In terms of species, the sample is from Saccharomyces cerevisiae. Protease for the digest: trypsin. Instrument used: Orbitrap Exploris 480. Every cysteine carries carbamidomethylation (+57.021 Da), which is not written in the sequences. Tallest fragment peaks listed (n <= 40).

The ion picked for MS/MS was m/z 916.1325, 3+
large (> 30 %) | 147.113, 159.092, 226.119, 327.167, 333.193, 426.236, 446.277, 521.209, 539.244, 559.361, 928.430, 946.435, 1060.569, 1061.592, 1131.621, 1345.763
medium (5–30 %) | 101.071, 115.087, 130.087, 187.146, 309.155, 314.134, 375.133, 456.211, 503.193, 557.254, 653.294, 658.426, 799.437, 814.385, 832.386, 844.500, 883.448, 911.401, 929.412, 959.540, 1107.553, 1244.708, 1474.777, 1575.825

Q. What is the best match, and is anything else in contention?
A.
#1 GTSM(+15.99)QPTLNPQTETLATDWVLLWK [99%]

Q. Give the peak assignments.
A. 147.113 y1; 333.193 y2; 446.277 y3; 559.361 y4; 658.426 y5; 844.500 y6; 959.540 y7; 1060.569 y8; 1131.621 y9; 1244.708 y10; 1345.763 y11; 1474.777 y12; 1575.825 y13; 521.209 b5; 832.386 b8; 946.435 b9; 130.087 y1-NH3; 375.133 b4-H2O; 503.193 b5-H2O; 814.385 b8-H2O; 928.430 b9-H2O; 929.412 b9-NH3; 226.119 int QP; 309.155 int QPT-H2O; 327.167 int QPT; 426.236 int PTLN; 456.211 int PQTE; 557.254 int PQTET; 101.071 Q immonium; 159.092 W immonium

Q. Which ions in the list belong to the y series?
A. y1, y2, y3, y4, y5, y6, y7, y8, y9, y10, y11, y12 and y13.

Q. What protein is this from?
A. Mitochondrial inner membrane protease subunit 2 (IMP2, P46972), residues 39 to 62.